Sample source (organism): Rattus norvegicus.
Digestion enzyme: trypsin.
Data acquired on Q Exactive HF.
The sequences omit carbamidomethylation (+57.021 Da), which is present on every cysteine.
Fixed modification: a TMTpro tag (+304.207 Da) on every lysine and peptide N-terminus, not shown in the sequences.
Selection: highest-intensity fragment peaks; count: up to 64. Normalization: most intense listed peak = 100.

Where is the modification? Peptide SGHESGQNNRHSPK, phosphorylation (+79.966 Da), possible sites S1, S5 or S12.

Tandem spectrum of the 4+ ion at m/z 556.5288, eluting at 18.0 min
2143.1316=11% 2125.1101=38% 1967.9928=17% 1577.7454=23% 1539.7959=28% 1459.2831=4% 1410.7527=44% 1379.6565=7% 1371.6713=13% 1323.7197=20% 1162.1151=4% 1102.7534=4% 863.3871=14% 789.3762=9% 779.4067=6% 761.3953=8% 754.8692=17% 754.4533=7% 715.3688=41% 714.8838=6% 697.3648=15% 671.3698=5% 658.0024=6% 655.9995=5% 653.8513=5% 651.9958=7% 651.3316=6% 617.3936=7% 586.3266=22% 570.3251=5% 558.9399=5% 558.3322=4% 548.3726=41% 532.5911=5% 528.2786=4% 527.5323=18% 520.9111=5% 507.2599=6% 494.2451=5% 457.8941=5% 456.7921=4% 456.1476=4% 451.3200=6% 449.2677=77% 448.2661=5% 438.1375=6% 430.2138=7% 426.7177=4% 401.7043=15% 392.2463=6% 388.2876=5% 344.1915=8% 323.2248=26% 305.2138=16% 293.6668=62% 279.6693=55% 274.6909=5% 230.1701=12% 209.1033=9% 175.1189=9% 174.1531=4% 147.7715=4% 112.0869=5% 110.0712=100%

S12 is the site: SGHESGQNNRHS[+79.9663]PK. The modification must be on S12, not on S5, to fit b5^2 at 401.7043, b6^2 at 430.2138 and b10 at 1371.6713. The ions b3^2 at 293.6668, b2 at 449.2677 and b4 at 715.3688 fit S12 and not S1.

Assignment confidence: very high, 99%
Peak identities: 110.0712 immonium H, 449.2677 b2, 293.6668 b3^2, 1410.7527 y10-H3PO4, 548.3726 y2, 715.3688 b4, 1539.7959 y11-H3PO4, 1577.7454 b12-H3PO4, 586.3266 b3, 1323.7197 y9-H3PO4, 754.8692 b11^2, 305.2138 cleaved tag, 401.7043 b5^2, 697.3648 b4-H2O, 1371.6713 b10, 789.3762 b12-H3PO4^2, 430.2138 b6^2, 617.3936 y3-H3PO4, 754.4533 y4-H3PO4, 451.3200 y1, 392.2463 b1, 457.8941 b10^3, 274.6909 y2^2, 494.2451 b7^2, 112.0869 immonium R-NH3, 558.3322 a3, 426.7177 y4^2